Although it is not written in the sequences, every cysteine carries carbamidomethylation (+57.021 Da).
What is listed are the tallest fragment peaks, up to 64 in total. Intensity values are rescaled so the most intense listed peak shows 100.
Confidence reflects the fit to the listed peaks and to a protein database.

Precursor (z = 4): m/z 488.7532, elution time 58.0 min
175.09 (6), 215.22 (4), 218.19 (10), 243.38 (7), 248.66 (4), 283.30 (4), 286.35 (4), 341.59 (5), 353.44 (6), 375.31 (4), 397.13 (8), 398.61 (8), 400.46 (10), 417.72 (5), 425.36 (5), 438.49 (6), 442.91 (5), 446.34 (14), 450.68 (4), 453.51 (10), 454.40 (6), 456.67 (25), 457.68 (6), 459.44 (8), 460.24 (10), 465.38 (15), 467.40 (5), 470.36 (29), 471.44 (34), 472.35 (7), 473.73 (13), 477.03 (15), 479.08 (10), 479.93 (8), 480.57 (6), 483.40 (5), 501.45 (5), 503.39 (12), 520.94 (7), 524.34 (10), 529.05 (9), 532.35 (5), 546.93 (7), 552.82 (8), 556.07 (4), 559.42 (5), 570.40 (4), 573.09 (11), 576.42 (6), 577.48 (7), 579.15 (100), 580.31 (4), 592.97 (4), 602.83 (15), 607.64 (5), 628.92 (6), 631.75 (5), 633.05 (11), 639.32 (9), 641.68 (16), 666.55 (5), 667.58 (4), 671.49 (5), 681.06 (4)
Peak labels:
218.19 → y2+
446.34 → y4+
559.42 → y5+
641.68 → y12++
524.34 → b4+
671.49 → b5+
400.46 → b6++
529.05 → b9++
579.15 → b15+++
602.83 → b16+++
Top hit: DRDHFQLGSLSHLLN(+0.98)AK, probability 0.95
Modifications: deamidation on N15
Error: -3.8 ppm
Share of listed intensity explained: 31%
Backbone bonds with an ion: 8 of 16
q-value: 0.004
Protein: AP-3 complex subunit beta-2 (Ap3b2, Q9JME5)
Position in protein: 618-634
Organism: Mus musculus
Order not fixed by the main ion series: D1-H4, L7-S9, L10-H12, L14-N15

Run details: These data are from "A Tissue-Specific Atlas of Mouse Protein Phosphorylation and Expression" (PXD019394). Sample organism: Mus musculus. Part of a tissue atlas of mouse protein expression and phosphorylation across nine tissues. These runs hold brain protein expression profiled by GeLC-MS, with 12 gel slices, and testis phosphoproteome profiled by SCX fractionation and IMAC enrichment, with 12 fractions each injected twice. The sample: run type: fraction series; material: brain; extract: whole proteome, in-gel tryptic digest; fraction: 4. The peptides come from proteins digested with trypsin. Spectra from LTQ Orbitrap, fragmentation method CID. Fragments were measured at unit resolution, so match them within 0.5 m/z.